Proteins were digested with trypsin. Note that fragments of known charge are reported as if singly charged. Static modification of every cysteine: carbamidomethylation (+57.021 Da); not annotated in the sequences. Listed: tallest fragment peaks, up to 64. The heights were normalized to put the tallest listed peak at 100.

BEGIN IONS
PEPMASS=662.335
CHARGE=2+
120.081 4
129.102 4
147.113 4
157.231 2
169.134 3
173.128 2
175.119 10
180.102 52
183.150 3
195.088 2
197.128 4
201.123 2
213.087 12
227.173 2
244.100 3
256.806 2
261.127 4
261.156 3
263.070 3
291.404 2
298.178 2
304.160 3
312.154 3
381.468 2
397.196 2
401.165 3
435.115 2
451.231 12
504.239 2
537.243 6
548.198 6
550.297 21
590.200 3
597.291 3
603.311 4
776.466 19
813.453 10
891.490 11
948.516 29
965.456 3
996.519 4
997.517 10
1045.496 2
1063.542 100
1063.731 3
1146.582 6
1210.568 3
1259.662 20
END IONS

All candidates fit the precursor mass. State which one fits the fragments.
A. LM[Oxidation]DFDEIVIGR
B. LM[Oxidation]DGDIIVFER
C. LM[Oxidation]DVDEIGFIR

Answer B: LM[Oxidation]DGDIIVFER. Matched b and y ions: 5 for A, 11 for B and 5 for C.

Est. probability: 99%
Assigned peaks: imm F 120.081; y1 175.119; b2-CH4SO 197.128; internal II 227.173; b2 261.127; internal M[Oxidation]D 263.070; y2 304.160; b3-CH4SO 312.154; internal DGDI 401.165; internal M[Oxidation]DGD 435.115; y3 451.231; b5 548.198; y4 550.297; b6-CH4SO 597.291; y6 776.466; y7 891.490; y8 948.516; y9 1063.542; y10-CH4SO 1146.582; y10 1210.568